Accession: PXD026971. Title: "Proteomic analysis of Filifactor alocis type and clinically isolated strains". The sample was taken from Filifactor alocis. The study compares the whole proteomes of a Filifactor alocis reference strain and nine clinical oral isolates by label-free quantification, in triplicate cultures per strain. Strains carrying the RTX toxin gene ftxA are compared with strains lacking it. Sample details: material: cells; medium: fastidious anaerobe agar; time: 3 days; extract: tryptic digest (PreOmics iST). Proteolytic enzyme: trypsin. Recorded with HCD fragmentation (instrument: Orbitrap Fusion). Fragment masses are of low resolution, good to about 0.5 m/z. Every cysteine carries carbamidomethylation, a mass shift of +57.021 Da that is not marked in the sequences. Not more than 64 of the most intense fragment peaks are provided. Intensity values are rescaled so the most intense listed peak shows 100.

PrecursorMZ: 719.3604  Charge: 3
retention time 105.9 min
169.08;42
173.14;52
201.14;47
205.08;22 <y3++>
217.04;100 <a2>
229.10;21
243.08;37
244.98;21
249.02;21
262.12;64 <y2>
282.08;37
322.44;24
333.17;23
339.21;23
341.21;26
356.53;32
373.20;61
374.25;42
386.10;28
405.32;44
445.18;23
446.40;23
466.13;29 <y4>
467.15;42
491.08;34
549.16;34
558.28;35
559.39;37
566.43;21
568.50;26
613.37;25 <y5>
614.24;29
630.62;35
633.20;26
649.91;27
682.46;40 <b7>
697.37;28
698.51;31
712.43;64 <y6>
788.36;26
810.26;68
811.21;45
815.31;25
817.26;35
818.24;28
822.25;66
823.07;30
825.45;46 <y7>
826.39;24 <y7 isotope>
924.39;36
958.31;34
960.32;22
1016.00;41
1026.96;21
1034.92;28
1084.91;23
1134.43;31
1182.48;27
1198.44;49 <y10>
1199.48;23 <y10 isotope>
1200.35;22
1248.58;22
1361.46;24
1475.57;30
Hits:
  IMGVPAIYIDEELVM[Oxidation]GFDK [almost certain]
Modified residues: oxidation on M15 | Monoisotopic mass: 2155.0581 Da | Mass error: +0.6 ppm | Bond coverage: 8 of 18 | Protein match: Glutaredoxin (HMPREF0389_00455, D6GS98) | Position in protein: 49-67